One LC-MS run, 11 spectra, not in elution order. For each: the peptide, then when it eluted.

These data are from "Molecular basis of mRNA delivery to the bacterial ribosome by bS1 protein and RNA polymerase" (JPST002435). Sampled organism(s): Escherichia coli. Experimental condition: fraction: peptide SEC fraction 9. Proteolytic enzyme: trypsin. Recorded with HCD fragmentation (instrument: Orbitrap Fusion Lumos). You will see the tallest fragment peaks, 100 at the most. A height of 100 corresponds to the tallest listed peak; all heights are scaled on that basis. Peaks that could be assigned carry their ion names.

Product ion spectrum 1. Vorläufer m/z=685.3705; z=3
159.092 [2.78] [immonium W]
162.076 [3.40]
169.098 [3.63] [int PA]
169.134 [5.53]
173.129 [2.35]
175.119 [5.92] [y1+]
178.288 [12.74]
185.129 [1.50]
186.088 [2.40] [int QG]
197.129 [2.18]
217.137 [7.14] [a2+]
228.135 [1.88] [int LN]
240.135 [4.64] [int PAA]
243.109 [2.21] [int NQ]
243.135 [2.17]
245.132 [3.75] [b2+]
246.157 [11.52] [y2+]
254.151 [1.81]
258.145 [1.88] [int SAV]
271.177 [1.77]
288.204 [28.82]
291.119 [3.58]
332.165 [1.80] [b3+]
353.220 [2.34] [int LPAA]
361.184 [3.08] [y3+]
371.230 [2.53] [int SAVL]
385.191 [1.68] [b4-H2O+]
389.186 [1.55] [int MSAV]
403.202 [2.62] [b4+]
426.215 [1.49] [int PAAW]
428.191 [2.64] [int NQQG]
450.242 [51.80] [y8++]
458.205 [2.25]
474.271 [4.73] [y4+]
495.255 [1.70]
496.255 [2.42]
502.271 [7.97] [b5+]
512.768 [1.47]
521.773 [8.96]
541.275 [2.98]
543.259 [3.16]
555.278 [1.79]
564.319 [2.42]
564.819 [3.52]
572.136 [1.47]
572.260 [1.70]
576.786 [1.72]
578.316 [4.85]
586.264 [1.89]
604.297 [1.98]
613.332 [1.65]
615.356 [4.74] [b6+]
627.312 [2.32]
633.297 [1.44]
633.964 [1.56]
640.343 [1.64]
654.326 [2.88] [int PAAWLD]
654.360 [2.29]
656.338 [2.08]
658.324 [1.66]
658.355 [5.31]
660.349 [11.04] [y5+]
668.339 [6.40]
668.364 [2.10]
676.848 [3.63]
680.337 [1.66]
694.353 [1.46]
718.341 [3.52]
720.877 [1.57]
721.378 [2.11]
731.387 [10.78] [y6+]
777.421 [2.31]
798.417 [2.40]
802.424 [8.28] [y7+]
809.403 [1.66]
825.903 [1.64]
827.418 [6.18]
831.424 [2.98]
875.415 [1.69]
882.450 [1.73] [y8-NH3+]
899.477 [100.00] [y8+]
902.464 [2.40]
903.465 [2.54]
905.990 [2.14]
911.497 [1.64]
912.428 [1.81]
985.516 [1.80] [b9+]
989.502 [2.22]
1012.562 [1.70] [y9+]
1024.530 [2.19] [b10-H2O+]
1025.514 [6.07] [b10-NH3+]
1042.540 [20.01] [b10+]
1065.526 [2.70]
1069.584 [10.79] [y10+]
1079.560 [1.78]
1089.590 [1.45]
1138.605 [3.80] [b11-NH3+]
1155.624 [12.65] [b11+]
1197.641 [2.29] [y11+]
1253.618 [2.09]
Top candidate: LMSAVLNQQGLPAAWLDAR
Confidence in the match: almost certain, 99%
tR = 91.5 min

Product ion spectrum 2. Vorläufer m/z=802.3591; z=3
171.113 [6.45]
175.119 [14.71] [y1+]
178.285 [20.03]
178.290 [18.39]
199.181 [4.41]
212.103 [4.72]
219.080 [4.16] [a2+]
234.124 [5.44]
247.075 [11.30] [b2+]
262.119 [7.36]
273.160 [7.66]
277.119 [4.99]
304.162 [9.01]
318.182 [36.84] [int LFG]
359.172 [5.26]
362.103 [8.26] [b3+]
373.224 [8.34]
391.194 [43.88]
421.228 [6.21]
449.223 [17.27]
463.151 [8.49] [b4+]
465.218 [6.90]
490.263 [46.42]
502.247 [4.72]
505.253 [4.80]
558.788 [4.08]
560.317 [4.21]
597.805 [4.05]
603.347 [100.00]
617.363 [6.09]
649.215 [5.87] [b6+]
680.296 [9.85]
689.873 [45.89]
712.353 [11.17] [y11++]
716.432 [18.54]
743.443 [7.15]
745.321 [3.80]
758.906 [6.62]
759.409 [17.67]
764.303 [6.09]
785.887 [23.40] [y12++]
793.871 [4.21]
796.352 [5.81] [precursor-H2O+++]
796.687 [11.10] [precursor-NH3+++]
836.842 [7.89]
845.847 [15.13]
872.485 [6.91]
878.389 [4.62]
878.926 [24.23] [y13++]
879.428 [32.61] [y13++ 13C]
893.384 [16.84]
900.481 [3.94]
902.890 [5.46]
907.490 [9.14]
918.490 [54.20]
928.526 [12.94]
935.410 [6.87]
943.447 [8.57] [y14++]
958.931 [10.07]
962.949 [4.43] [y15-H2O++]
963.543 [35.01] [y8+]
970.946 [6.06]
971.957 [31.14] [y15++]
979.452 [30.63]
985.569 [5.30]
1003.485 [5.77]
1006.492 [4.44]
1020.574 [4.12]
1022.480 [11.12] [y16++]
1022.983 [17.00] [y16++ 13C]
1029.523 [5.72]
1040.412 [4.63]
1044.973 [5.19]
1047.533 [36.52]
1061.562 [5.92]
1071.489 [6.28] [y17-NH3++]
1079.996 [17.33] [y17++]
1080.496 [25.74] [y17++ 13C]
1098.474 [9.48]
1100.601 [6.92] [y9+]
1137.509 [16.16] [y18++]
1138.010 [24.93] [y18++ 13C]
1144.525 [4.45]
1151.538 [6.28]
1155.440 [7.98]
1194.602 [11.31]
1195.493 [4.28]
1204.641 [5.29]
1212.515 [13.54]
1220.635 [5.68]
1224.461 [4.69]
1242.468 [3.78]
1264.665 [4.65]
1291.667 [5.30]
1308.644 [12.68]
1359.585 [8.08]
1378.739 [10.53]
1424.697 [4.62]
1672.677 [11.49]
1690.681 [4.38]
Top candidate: MDDTGEWFC[+57.0215]YHPLFGNFLR
Confidence in the match: almost certain, 99%
tR = 98.9 min

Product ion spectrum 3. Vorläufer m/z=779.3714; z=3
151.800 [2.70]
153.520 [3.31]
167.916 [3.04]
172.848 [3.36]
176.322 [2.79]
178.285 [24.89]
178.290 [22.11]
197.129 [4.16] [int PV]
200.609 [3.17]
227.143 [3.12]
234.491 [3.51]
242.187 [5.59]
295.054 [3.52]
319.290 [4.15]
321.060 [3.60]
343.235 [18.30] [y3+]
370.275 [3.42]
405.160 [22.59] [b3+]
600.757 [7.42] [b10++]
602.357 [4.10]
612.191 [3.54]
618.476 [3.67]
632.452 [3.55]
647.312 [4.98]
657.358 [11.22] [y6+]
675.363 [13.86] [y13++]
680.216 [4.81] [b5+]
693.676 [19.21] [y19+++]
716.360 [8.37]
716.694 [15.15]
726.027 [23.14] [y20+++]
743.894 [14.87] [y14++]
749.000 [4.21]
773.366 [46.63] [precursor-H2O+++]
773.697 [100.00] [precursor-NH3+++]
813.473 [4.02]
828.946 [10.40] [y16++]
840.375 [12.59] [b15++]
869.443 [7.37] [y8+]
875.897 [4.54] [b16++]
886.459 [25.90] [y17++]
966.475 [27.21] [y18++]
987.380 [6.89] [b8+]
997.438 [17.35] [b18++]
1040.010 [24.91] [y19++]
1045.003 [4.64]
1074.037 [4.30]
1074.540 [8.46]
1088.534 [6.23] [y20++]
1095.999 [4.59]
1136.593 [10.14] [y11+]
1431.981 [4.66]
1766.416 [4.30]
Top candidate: C[+57.0215]PFC[+57.0215]DVAHGRPVAPDANEPVK
Confidence in the match: almost certain, 99%
tR = 38.6 min

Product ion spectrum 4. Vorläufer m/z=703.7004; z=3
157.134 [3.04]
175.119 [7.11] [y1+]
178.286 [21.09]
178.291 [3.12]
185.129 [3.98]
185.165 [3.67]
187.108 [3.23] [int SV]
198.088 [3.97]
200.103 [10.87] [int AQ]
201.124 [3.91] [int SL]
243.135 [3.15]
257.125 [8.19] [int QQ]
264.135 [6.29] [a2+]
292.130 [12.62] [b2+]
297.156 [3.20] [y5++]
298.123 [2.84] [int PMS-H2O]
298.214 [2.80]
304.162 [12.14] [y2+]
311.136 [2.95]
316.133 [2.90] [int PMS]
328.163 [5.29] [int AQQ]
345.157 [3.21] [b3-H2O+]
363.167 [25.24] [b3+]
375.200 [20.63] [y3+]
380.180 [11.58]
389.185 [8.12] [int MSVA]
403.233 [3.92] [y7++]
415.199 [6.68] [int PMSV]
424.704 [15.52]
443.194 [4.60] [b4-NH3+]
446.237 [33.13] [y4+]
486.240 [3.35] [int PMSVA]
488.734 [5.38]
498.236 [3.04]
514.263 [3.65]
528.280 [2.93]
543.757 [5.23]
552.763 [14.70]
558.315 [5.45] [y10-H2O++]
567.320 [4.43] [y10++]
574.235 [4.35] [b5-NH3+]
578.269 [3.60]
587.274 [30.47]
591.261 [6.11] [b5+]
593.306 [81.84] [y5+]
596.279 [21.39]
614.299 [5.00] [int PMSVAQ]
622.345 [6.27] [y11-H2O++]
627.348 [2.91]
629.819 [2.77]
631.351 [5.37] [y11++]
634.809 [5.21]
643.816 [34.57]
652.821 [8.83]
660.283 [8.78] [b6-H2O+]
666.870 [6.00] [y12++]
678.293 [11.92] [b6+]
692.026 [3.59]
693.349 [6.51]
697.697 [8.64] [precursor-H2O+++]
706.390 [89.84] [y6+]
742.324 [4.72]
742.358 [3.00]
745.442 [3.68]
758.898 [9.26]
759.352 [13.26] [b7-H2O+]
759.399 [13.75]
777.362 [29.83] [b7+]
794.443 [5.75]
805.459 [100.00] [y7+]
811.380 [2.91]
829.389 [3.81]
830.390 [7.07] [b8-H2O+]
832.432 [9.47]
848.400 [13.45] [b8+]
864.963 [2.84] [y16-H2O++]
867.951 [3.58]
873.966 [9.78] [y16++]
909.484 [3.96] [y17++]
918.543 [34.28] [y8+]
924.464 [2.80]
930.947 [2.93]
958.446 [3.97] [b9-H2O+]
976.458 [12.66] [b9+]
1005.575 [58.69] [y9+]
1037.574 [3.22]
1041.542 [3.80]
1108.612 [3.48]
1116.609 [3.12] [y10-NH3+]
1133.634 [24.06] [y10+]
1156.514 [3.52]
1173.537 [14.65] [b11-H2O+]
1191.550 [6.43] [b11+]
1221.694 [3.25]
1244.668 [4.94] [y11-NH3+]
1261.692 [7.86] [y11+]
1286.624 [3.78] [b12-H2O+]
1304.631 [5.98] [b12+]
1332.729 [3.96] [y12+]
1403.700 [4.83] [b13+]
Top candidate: QYAPMSVAQQSLVLFAAER
Confidence in the match: almost certain, 99%
tR = 94.3 min

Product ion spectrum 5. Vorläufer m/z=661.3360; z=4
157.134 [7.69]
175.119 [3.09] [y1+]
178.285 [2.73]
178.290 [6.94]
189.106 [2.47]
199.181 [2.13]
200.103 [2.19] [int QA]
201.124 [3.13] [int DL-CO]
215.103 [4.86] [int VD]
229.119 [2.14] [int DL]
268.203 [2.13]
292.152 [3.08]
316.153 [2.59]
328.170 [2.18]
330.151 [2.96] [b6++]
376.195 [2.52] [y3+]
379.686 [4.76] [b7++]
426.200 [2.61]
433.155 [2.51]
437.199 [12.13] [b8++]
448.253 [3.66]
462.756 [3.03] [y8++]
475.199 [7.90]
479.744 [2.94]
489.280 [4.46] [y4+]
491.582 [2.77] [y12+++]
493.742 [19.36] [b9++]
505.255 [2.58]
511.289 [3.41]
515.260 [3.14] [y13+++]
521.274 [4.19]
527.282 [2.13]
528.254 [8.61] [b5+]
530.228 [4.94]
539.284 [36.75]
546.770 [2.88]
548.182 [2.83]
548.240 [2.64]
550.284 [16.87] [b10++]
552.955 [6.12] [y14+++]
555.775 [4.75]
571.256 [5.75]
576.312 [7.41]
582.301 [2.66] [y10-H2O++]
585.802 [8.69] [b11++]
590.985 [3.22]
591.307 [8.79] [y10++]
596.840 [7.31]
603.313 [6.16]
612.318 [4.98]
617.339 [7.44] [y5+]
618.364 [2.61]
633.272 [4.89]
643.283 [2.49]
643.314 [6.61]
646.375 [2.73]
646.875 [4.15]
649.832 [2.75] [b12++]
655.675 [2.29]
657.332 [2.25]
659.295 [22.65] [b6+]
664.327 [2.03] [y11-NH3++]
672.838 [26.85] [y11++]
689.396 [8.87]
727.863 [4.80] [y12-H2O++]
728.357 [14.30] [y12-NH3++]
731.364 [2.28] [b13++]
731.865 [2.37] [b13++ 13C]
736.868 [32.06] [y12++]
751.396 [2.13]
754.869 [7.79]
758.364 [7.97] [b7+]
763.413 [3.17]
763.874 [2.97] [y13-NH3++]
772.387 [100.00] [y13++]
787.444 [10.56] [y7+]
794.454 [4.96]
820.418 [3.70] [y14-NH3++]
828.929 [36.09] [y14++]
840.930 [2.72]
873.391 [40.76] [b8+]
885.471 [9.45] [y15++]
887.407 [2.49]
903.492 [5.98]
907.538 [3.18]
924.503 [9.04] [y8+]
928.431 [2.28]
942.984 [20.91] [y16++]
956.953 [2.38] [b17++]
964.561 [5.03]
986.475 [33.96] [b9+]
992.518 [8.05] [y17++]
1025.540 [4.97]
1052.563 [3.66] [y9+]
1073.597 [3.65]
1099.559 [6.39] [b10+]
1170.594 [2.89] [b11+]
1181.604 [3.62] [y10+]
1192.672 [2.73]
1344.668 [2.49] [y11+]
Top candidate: DRGQAMVDLLAQYEQHGLQLNSR
Confidence in the match: almost certain, 99%
tR = 82.4 min

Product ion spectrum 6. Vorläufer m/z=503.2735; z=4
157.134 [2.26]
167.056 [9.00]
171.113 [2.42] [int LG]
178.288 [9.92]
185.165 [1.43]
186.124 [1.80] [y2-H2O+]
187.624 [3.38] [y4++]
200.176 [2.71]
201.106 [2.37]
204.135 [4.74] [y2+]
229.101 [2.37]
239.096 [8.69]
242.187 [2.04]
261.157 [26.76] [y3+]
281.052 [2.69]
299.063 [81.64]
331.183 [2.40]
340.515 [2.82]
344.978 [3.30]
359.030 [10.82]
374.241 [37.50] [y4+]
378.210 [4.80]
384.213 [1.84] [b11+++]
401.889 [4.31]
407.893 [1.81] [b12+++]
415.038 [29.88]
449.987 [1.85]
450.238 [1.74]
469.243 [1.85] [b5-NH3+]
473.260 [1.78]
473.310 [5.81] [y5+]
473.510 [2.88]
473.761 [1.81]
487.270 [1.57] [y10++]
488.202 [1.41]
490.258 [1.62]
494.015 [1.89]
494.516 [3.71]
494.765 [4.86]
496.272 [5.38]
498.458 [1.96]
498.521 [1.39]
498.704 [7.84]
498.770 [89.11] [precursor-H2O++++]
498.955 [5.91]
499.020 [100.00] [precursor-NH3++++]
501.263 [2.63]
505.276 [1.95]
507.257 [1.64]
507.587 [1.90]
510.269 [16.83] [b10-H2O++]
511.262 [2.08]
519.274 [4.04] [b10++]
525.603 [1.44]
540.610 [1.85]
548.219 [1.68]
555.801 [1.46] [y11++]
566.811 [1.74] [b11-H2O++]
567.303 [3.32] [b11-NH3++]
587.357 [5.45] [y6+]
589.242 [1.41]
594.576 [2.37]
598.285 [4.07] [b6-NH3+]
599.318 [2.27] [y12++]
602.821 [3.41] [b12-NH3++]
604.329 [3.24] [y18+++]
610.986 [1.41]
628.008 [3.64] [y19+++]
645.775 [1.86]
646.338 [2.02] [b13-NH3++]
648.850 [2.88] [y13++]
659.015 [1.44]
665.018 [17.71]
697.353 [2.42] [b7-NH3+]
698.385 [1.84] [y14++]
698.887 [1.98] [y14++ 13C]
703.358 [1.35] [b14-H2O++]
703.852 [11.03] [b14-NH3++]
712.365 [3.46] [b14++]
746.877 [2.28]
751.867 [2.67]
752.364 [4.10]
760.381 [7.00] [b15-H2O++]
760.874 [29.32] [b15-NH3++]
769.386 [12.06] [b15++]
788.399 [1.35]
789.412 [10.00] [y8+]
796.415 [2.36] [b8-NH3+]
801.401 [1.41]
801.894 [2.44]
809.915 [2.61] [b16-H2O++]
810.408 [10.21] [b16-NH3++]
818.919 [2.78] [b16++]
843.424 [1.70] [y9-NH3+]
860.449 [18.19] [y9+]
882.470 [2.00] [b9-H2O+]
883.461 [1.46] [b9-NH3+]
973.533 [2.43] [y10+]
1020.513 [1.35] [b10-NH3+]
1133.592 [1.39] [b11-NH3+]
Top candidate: QATKGEVVSHIASDNVLGGK
Confidence in the match: almost certain, 99%
tR = 35.0 min

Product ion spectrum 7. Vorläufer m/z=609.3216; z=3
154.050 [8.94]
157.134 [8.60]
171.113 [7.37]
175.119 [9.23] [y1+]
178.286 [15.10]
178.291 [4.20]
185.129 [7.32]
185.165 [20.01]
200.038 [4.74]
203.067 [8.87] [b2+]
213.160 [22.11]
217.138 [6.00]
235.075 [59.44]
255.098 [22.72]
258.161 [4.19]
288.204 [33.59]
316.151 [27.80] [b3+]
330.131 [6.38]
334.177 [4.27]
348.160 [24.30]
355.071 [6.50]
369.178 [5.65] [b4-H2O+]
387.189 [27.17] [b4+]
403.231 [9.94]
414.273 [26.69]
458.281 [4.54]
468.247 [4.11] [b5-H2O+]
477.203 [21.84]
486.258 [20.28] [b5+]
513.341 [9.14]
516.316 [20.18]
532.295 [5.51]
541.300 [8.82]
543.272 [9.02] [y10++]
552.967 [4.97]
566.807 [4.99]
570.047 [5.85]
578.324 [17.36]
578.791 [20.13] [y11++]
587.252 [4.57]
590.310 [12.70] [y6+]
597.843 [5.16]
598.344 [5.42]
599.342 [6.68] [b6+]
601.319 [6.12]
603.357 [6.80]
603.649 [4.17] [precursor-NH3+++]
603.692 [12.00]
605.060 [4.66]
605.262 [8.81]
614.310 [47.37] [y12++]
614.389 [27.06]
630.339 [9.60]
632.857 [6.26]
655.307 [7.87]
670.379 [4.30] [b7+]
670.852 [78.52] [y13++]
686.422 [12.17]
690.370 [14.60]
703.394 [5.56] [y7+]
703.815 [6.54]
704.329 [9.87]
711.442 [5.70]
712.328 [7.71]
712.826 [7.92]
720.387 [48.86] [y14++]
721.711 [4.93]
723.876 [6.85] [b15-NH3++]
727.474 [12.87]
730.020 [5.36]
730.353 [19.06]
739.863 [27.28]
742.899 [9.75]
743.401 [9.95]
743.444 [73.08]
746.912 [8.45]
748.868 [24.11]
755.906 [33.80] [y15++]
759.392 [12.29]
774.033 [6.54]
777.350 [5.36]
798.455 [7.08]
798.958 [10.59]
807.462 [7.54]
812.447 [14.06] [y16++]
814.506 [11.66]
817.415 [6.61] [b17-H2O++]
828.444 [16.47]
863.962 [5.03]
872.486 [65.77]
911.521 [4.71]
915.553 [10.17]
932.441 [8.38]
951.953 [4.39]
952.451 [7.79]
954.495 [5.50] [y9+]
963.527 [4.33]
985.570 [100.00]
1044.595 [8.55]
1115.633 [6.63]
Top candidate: SDLAVIAAMNHIGVAMGR
Confidence in the match: almost certain, 99%
Another precursor seems to contribute: IVLATNVAETSLTVPGIK (3+), giving b2+ 213.160, y4+ 414.273, y5+ 513.341, y6+ 614.389, b7+ 711.442, y7+ 727.474, y8+ 814.506, b9+ 911.521, y9+ 915.553, y10+ 1044.595, y11+ 1115.633
tR = 80.1 min

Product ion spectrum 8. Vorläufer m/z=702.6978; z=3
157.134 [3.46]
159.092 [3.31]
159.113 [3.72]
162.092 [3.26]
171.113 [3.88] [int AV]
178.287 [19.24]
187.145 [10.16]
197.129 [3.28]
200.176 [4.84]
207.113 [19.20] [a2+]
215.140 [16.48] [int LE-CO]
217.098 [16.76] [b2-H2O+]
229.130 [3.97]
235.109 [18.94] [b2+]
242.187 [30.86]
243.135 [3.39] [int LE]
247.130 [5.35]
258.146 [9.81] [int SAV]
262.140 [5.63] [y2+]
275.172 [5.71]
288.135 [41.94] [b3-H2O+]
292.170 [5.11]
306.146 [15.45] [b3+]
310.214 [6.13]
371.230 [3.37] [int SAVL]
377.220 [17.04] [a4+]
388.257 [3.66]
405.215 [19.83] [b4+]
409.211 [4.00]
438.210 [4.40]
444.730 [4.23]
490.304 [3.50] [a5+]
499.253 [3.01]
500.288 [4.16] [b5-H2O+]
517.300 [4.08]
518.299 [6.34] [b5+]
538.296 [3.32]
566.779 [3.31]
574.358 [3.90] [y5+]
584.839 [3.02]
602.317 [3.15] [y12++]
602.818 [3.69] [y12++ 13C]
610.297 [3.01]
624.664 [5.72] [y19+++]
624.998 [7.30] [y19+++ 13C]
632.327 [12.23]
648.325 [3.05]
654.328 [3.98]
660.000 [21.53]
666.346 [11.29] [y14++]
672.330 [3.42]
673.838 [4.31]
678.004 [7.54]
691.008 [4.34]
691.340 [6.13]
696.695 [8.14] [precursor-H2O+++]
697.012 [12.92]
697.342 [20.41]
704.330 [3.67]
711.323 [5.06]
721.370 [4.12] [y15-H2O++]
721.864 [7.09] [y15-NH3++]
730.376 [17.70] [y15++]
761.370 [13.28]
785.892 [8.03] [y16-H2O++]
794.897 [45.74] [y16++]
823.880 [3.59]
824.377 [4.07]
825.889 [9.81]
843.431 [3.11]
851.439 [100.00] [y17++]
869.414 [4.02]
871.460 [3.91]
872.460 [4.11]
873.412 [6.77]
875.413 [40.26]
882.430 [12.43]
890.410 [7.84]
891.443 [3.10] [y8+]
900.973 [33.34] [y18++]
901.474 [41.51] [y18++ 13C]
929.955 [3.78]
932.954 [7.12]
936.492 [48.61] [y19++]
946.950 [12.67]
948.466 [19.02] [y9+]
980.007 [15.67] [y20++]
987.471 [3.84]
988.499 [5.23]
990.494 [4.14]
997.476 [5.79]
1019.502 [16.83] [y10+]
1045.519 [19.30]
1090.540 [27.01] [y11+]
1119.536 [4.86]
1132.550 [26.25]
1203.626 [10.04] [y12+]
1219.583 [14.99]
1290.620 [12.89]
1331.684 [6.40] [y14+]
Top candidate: FSAVLEQGAIAAGSDDKAIDK
Confidence in the match: almost certain, 99%
tR = 54.7 min

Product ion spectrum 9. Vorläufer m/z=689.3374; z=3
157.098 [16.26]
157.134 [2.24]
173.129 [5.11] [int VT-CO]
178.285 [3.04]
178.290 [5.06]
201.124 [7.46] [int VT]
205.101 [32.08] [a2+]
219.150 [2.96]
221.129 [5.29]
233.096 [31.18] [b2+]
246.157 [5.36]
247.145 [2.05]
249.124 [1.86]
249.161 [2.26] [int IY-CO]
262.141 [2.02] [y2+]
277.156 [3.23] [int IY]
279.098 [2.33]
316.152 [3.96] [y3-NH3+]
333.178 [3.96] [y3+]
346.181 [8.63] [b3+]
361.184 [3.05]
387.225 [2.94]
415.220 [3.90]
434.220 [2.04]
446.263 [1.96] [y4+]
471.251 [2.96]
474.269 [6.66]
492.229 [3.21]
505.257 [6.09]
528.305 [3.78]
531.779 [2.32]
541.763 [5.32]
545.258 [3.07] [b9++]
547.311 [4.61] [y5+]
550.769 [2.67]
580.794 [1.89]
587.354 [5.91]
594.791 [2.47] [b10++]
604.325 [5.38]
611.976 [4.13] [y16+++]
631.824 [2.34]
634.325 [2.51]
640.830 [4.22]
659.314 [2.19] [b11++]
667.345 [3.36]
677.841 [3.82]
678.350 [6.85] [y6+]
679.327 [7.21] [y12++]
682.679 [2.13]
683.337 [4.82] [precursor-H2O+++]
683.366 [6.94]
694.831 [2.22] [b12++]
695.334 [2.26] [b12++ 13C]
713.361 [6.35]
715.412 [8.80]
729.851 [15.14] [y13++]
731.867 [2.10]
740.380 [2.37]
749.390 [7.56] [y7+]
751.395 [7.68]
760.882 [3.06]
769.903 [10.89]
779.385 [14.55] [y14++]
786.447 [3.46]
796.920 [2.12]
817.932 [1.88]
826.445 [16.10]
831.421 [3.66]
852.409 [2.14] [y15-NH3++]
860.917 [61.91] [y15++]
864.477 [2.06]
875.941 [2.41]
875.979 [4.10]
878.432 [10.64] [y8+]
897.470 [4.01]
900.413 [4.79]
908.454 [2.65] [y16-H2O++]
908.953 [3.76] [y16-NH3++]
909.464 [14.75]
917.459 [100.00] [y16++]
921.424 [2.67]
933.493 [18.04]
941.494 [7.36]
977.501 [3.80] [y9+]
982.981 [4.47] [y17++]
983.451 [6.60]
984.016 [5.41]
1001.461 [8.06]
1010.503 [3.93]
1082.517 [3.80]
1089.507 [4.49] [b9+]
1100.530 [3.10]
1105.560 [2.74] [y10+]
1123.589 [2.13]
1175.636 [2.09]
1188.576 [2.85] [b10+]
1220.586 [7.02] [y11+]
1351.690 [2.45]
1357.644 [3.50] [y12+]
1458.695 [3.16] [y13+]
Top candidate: TMIYVTHDQVEAMTLADK
Confidence in the match: almost certain, 99%
tR = 61.9 min

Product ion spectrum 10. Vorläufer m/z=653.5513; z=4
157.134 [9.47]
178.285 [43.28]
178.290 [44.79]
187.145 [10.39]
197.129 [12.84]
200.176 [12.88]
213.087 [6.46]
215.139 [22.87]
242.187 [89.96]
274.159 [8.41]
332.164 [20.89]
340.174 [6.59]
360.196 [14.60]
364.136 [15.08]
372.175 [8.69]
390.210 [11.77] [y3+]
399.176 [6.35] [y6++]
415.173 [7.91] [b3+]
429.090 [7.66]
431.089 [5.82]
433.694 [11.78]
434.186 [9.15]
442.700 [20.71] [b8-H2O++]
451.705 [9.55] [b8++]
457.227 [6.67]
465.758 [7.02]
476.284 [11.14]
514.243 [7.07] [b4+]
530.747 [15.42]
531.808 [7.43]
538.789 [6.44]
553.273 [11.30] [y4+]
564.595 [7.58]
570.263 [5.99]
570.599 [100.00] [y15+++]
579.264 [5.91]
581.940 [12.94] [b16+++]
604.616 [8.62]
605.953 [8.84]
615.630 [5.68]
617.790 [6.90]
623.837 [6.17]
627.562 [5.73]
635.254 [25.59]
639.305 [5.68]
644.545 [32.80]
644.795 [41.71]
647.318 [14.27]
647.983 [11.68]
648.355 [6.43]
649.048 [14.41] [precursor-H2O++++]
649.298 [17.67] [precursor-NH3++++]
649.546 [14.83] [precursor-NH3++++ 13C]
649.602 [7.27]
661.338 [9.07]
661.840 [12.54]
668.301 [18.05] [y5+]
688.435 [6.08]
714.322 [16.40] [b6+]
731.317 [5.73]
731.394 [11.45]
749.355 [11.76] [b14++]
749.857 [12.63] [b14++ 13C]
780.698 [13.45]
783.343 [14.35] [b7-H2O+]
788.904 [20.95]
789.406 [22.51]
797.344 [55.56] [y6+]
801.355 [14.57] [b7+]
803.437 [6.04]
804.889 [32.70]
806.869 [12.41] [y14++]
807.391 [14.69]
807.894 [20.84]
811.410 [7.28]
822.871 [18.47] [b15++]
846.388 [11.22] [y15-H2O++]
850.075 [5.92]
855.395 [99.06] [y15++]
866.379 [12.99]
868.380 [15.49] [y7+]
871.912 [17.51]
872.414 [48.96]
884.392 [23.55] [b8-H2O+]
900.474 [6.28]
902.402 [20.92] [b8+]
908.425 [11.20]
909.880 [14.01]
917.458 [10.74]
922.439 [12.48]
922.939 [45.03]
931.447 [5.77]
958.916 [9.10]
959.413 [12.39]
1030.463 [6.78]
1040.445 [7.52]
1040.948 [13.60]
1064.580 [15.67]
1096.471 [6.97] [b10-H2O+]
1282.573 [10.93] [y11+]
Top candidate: NYHVAESTPDSKPAM[+15.9949]VAEDYTNR
Confidence in the match: almost certain, 99%
tR = 39.2 min

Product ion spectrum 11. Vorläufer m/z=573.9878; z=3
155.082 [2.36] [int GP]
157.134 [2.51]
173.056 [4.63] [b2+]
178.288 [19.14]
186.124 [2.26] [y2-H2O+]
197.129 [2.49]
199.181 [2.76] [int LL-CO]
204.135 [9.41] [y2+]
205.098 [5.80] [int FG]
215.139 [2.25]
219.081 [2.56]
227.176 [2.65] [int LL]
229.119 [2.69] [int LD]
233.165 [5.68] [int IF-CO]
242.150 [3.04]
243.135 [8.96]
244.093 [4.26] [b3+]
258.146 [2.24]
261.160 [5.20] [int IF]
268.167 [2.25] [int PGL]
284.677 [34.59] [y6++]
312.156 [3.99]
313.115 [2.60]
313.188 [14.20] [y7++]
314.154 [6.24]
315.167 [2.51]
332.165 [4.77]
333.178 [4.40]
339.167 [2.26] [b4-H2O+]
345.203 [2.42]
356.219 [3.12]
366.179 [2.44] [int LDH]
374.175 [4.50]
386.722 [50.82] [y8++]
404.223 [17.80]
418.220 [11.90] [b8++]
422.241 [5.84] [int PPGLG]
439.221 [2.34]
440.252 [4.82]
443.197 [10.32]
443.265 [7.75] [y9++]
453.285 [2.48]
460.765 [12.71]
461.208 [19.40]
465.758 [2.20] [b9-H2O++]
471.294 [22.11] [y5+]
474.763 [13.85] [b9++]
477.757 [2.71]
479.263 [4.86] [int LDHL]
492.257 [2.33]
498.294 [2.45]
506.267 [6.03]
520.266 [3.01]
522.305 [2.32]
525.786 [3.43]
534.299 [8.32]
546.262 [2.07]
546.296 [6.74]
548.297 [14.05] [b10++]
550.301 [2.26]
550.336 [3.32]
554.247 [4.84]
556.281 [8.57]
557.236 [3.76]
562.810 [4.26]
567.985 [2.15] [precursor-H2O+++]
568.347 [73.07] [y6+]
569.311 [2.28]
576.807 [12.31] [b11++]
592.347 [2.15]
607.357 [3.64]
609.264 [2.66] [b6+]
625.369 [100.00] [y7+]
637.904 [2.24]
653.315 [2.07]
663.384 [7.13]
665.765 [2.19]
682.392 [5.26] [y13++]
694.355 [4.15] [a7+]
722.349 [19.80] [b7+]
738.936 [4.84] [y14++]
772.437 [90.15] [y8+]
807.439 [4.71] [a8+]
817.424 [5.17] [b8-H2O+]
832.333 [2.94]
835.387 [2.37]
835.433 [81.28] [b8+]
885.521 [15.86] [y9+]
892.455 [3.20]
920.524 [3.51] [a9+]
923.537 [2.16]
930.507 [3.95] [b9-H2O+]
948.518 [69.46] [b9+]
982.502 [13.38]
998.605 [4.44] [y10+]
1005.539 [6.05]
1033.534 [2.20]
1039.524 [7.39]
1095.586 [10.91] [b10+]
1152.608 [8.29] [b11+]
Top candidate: GDALDHLLIFGPPGLGK
Confidence in the match: almost certain, 99%
tR = 90.6 min